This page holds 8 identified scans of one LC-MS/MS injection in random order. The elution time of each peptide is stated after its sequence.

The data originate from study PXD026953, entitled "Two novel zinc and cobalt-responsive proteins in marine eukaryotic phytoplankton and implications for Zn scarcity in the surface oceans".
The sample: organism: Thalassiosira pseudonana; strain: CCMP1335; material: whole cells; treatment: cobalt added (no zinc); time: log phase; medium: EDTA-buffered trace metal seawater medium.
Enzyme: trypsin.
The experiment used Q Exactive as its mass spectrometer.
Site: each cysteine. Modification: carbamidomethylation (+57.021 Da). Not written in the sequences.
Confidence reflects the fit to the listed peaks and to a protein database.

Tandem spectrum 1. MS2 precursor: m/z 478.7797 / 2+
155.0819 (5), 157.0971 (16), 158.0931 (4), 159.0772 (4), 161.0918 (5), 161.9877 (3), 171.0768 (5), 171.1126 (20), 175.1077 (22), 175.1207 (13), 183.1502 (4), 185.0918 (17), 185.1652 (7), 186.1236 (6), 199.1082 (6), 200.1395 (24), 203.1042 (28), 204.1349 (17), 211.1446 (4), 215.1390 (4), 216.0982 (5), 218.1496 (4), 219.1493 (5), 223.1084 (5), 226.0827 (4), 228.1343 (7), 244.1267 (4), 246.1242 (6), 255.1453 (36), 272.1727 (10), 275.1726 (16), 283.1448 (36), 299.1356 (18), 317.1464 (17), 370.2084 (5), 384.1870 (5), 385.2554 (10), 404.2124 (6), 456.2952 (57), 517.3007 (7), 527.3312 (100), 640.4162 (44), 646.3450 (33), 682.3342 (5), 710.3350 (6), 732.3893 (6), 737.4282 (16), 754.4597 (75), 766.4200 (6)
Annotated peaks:
* 175.1207 = y1 +R
* 272.1727 = y2 +P
* 385.2554 = y3 +L
* 456.2952 = y4 +A
* 527.3312 = y5 +A
* 640.4162 = y6 +L
* 754.4597 = y7 +N
* 203.1042 = b2 +TT
* 317.1464 = b3 +N
* 158.0931 = y1-NH3
* 255.1453 = y2-NH3
* 737.4282 = y7-NH3
* 185.0918 = b2-H2O
* 299.1356 = b3-H2O
* 175.1077 = a2
* 183.1502 = int. LP-CO
* 200.1395 = int. NL-CO
* 211.1446 = int. LP
* 216.0982 = int. TN
* 228.1343 = int. NL
* 370.2084 = int. NLAA
ID: TTNLAALPR, 0.99
tR = 53.3 min

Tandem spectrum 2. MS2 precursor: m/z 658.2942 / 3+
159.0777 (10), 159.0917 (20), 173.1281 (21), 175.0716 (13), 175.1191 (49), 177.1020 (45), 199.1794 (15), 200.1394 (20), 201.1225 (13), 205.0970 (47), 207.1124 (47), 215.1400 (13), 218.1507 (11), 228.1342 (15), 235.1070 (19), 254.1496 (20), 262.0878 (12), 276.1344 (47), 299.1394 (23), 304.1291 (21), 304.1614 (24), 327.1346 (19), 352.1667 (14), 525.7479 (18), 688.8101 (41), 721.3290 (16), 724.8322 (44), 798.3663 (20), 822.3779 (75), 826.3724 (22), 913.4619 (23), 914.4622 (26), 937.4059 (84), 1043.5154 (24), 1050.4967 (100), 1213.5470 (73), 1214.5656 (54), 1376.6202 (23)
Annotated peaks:
* 175.1191 = y1 +R
* 304.1614 = y2 +E
* 721.3290 = y5 +CKE
* 822.3779 = y6 +T
* 937.4059 = y7 +D
* 1050.4967 = y8 +L
* 525.7479 = y8^2
* 1213.5470 = y9 +Y
* 1376.6202 = y10 +Y
* 688.8101 = y10^2
* 826.3724 = y13^2 +GFA
* 175.0716 = b2 +SS
* 352.1667 = y5-H2O^2
* 304.1291 = b3-H2O
* 177.1020 = int. FG-CO
* 205.0970 = int. FG
* 207.1124 = int. SF-CO
* 235.1070 = int. SF
* 262.0878 = int. TC
* 276.1344 = int. GFA
* 299.1394 = int. YY-CO
* 327.1346 = int. YY
ID: SSFGFAYYLDTCKEER, 0.99
tR = 133.3 min

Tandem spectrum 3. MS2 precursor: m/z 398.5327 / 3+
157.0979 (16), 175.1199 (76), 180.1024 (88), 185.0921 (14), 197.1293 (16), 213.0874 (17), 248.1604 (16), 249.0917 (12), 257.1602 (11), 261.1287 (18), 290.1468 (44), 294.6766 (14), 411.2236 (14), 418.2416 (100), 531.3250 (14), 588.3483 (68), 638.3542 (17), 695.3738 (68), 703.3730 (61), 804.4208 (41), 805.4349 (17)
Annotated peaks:
* 175.1199 = y1 +R
* 290.1468 = y2 +D
* 418.2416 = y3 +K
* 531.3250 = y4 +L
* 588.3483 = y5 +G
* 294.6766 = y5^2
* 703.3730 = y6 +D
* 804.4208 = y7 +T
* 261.1287 = b2 +LM[Oxidation]
* 257.1602 = y4-H2O^2
* 197.1293 = b2-CH4SO
ID: LM[Oxidation]ETDGLKDR, 0.99
tR = 28.0 min

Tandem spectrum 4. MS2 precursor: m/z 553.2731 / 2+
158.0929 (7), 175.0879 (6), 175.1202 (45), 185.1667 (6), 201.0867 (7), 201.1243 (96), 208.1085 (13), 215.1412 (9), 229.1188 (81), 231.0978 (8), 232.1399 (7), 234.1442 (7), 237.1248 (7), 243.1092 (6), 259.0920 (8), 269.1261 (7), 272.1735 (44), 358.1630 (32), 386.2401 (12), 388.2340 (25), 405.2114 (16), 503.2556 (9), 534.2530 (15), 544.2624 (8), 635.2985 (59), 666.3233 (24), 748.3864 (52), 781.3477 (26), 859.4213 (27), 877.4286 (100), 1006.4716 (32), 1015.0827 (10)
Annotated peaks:
* 175.1202 = y1 +R
* 405.2114 = y3 +TE
* 534.2530 = y4 +E
* 635.2985 = y5 +T
* 748.3864 = y6 +L
* 877.4286 = y7 +E
* 1006.4716 = y8 +E
* 229.1188 = b2 +VE
* 358.1630 = b3 +E
* 158.0929 = y1-NH3
* 859.4213 = y7-H2O
* 201.1243 = a2
* 215.1412 = int. LT
* 231.0978 = int. TE
* 259.0920 = int. EE
ID: VEELTETER, 0.99
tR = 33.5 min

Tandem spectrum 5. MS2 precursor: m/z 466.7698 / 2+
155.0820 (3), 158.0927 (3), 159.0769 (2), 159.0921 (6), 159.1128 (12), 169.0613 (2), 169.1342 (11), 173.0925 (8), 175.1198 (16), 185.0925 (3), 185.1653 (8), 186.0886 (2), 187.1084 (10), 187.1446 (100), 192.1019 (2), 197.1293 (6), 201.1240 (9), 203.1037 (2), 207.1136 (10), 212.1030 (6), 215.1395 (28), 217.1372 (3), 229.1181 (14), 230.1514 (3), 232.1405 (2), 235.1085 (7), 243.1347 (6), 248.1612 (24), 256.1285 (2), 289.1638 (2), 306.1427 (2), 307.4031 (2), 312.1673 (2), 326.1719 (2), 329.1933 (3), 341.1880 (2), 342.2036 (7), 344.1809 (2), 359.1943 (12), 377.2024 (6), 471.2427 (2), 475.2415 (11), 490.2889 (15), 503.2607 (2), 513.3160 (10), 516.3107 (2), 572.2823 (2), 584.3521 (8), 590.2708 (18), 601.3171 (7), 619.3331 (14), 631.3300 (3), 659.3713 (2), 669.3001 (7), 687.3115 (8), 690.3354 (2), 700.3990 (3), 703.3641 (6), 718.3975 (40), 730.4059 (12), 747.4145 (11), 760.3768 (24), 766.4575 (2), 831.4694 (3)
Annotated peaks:
* 248.1612 = y2 +TK
* 377.2024 = y3 +E
* 490.2889 = y4 +I
* 619.3331 = y5 +E
* 718.3975 = y6 +V
* 831.4694 = y7 +L
* 215.1395 = b2 +TL
* 230.1514 = y2-H2O
* 359.1943 = y3-H2O
* 601.3171 = y5-H2O
* 700.3990 = y6-H2O
* 197.1293 = b2-H2O
* 187.1446 = a2
* 201.1240 = int. VE-CO
* 229.1181 = int. VE
* 243.1347 = int. EI
* 326.1719 = int. IET-H2O
* 342.2036 = int. LVE
* 344.1809 = int. IET
* 471.2427 = int. VEIE
ID: TLVEIETK, 0.99
tR = 50.7 min

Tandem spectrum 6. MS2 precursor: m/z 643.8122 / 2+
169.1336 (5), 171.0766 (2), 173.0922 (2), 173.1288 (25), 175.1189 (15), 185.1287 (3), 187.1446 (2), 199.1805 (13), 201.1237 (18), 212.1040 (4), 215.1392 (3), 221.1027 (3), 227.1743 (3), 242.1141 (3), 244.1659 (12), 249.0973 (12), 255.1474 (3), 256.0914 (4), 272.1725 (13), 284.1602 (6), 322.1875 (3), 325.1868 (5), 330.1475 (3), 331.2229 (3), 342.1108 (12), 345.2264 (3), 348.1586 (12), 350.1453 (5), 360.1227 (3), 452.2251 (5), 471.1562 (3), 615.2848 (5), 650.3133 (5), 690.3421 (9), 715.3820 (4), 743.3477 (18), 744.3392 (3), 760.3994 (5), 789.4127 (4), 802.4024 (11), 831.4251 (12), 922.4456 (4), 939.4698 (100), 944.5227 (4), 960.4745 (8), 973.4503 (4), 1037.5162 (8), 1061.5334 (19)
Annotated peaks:
* 175.1189 = y1 +R
* 452.2251 = y3 +YN
* 615.2848 = y4 +Y
* 743.3477 = y5 +Q
* 939.4698 = y7 +PV
* 201.1237 = b2 +SL
* 348.1586 = b3 +M[Oxidation]
* 922.4456 = y7-NH3
* 284.1602 = b3-CH4SO
* 330.1475 = b3-H2O
* 173.1288 = a2
* 325.1868 = int. PVQ
ID: SLM[Oxidation]PVQYYNR, 0.99
tR = 54.2 min

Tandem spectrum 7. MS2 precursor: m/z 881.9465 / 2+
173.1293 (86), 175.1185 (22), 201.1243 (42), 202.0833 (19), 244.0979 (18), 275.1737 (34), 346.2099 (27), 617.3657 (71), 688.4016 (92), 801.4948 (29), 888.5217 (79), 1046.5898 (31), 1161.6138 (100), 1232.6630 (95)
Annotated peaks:
* 275.1737 = y3 +GAK
* 346.2099 = y4 +A
* 617.3657 = y7 +GTI
* 688.4016 = y8 +A
* 801.4948 = y9 +I
* 888.5217 = y10 +S
* 1046.5898 = y12 +SA
* 1161.6138 = y13 +D
* 1232.6630 = y14 +A
* 201.1243 = b2 +SL
* 173.1293 = a2
* 202.0833 = int. SN
ID: SLSNEADSASIAGTIAGAK, 0.99
tR = 74.5 min

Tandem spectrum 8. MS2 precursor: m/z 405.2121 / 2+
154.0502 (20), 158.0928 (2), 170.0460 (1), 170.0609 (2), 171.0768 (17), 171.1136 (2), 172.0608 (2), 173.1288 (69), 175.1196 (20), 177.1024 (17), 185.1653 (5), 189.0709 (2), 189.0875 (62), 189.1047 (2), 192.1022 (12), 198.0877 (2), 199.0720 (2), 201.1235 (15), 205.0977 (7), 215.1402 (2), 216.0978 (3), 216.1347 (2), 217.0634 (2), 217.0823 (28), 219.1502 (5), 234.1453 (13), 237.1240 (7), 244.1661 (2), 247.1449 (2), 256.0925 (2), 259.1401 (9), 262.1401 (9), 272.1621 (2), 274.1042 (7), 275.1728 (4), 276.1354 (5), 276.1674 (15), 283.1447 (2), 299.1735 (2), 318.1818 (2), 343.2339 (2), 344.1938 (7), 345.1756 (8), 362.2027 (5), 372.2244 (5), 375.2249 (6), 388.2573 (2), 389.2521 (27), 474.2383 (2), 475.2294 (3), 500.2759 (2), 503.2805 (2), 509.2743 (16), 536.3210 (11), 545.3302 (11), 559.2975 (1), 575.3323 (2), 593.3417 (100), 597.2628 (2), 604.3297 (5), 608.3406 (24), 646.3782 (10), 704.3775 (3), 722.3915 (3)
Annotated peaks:
* 175.1196 = y1 +R
* 276.1674 = y2 +T
* 389.2521 = y3 +L
* 536.3210 = y4 +F
* 593.3417 = y5 +G
* 722.3915 = y6 +E
* 217.0823 = b2 +SE
* 274.1042 = b3 +G
* 158.0928 = y1-NH3
* 259.1401 = y2-NH3
* 372.2244 = y3-NH3
* 575.3323 = y5-H2O
* 704.3775 = y6-H2O
* 199.0720 = b2-H2O
* 256.0925 = b3-H2O
* 189.0875 = a2
* 177.1024 = int. GF-CO
* 205.0977 = int. GF
* 215.1402 = int. LT
* 318.1818 = int. GFL
ID: SEGFLTR, 0.99
tR = 47.3 min